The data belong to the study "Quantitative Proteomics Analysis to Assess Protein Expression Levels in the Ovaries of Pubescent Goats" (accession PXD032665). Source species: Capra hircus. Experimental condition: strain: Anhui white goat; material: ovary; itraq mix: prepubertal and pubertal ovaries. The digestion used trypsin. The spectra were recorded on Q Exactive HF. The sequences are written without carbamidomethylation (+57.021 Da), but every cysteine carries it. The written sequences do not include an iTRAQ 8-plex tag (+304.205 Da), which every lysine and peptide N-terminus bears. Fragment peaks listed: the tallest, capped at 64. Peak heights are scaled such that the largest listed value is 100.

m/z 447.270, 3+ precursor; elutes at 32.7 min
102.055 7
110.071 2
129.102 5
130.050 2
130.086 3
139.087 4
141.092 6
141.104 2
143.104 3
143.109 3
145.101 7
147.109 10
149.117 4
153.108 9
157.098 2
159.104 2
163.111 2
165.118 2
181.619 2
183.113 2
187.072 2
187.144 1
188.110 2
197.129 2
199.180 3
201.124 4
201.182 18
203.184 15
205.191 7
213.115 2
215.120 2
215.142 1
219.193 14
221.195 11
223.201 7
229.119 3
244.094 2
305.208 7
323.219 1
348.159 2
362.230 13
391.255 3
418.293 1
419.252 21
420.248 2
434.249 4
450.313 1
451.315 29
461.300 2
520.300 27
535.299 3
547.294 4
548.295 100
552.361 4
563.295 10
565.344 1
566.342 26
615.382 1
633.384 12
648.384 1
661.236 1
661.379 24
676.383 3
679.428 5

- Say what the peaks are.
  [(451.315, "y1"), (566.342, "y2"), (679.428, "y3"), (362.230, "b1"), (419.252, "b2"), (548.295, "b3"), (661.379, "b4"), (391.255, "a2"), (520.300, "a3"), (633.384, "a4"), (187.072, "internal GE"), (201.124, "internal LD-CO"), (229.119, "internal LD"), (102.055, "E immonium"), (305.208, "cleaved tag")]

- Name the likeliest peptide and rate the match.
  GGELLDK - 0.99